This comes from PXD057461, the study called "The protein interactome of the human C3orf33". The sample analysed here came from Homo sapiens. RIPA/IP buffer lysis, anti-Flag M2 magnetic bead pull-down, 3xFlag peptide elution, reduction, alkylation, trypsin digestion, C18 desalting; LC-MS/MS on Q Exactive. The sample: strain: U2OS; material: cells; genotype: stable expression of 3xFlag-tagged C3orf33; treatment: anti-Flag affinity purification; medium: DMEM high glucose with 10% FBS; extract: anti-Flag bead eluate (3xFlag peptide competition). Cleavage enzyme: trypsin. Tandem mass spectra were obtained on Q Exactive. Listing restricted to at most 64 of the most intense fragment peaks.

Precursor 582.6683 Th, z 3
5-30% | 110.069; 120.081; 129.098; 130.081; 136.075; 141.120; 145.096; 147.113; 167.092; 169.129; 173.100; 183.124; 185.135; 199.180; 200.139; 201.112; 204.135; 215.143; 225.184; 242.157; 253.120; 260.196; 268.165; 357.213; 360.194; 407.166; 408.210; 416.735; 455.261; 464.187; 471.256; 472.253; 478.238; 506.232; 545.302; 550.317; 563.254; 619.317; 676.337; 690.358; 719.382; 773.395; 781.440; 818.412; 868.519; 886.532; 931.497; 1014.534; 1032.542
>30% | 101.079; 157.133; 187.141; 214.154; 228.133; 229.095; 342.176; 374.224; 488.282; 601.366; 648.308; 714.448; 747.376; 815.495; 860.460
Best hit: AIGPH(+57.02)DVLATLLNNLK
Confidence in the match: uncertain, 55%
Also possible: (+57.02)-AIGPHDVLATLLNNLK (outside chance, 10%); AIGPHD(+57.02)VLATLLNNLK (outside chance, 5%); another sequence or form (outside chance, 30%)
Fragment annotation (top candidate):
mz,ion
147.113,y1
260.196,y2
488.282,y4
601.366,y5
714.448,y6
815.495,y7
886.532,y8
781.440,y14^2
648.308,b6
747.376,b7
860.460,b8
931.497,b9
1032.542,b10
357.213,y3-17
471.256,y4-17
868.519,y8-18
1014.534,b10-18
157.133,a2
214.154,a3
719.382,a7
200.139,internal LN-28
228.133,internal LN
268.165,internal IGP
342.176,internal LNN
407.166,internal PH(+57.02)D
455.261,internal LLNN
464.187,internal GPH(+57.02)D
506.232,internal PH(+57.02)DV
619.317,internal PH(+57.02)DVL
690.358,internal PH(+57.02)DVLA
110.069,imm(H)